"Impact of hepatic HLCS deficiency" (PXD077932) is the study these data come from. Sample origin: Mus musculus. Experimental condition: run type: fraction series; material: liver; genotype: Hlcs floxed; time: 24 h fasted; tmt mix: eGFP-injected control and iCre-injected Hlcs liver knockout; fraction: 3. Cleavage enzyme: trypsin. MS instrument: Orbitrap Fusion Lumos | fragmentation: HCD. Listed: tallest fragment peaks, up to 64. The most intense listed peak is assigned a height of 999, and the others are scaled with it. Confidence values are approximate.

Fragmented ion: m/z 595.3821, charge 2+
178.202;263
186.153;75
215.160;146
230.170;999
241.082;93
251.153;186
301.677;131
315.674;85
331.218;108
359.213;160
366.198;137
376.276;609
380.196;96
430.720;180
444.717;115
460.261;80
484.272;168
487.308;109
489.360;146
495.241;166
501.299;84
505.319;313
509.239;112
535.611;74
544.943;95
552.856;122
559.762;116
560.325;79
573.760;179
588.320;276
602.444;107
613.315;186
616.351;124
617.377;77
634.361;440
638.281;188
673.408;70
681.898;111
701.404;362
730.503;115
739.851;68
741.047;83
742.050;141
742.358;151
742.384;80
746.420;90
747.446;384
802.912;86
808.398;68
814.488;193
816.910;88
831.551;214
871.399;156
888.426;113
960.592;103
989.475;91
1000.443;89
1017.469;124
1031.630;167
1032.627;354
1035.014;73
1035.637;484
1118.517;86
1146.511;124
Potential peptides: {"[TMT6plex]-ETGALIK[TMT6plex]": 0.98}
Monoisotopic mass: 1188.7484 Da; Backbone bonds with an ion: 5 of 6; Species: Mus musculus; Measured neutral mass: 1188.750 Da
Explained peaks: 376.276 -> y1, 489.360 -> y2, 602.444 -> y3, 730.503 -> y5, 831.551 -> y6, 359.213 -> b1, 460.261 -> b2, 588.320 -> b4, 701.404 -> b5, 814.488 -> b6, 331.218 -> a1, 560.325 -> a4, 673.408 -> a5, 230.170 -> whole tag
Further peaks fit a co-eluting peptide: [TMT6plex]-RDEEEEEEK[TMT6plex]LEEK[TMT6plex], 4+, precursor 595.57. Ions: 501.299 -> b2, 505.319 -> y2, 634.361 -> y3, 747.446 -> y4, 888.426 -> b5, 1017.469 -> b6, 1146.511 -> b7